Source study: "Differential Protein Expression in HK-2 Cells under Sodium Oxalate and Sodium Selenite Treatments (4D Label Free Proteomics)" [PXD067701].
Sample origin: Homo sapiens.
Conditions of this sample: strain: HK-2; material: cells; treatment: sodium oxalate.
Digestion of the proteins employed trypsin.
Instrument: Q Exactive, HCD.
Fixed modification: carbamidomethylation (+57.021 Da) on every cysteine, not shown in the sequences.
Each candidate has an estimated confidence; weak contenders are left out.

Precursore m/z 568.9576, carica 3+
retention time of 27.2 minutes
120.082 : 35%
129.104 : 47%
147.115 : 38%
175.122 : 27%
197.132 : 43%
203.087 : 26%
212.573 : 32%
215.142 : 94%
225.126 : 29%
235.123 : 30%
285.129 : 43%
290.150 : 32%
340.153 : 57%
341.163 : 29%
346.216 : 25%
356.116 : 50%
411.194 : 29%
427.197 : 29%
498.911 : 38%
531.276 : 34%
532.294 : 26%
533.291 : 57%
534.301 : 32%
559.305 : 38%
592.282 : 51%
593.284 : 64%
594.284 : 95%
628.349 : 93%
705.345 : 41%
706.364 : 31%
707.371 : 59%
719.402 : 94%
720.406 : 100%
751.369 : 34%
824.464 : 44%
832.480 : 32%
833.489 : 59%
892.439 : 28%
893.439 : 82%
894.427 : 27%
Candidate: IPHFTATADAFKDDR [about even, 45%]; or YAGLLFSSRPDAHDR [less likely, 5%]; or other [about even, 50%]
Assignments for the leading candidate: y1 at 175.122, y2 at 290.150, y3²⁺ at 203.087, y6 at 751.369, immonium F at 120.082